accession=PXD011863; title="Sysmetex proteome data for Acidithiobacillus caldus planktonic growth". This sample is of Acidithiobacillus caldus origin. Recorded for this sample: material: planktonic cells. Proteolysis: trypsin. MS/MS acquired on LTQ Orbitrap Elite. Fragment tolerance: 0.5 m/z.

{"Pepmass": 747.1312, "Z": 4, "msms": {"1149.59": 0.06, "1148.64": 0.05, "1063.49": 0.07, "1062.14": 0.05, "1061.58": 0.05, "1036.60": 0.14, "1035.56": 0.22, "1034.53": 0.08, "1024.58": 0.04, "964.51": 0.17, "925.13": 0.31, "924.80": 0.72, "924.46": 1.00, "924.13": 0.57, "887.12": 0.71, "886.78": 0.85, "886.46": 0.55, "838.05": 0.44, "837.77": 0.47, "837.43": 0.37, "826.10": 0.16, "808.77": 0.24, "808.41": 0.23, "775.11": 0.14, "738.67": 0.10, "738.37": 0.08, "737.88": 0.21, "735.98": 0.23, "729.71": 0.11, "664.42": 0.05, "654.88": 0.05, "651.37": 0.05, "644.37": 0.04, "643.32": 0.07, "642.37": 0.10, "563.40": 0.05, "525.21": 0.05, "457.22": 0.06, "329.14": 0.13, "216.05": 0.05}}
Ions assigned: 1061.58: y19^2; 775.11: y21^3 +AE; 808.77: y22^3 +T; 837.77: y23^3 +S; 886.78: y24^3 +F; 924.46: y25^3 +I; 216.05: b2 +SQ; 329.14: b3 +I; 563.40: b5 +FS; 664.42: b6 +T
Top candidate: SQIFSTAEDNQSAVTVHVLQGERELAR [fairly confident, 90%]
Modified residues: none
Formula: C126H205N39O45
Calculated monoisotopic mass: 2984.4952 Da
Mass error: +0.2 ppm
Bonds covered: 6 of 26
Species: Acidithiobacillus caldus
Measured neutral mass: 2984.496 Da
Order taken from the database: S1-Q2, A7-E8, D9-R27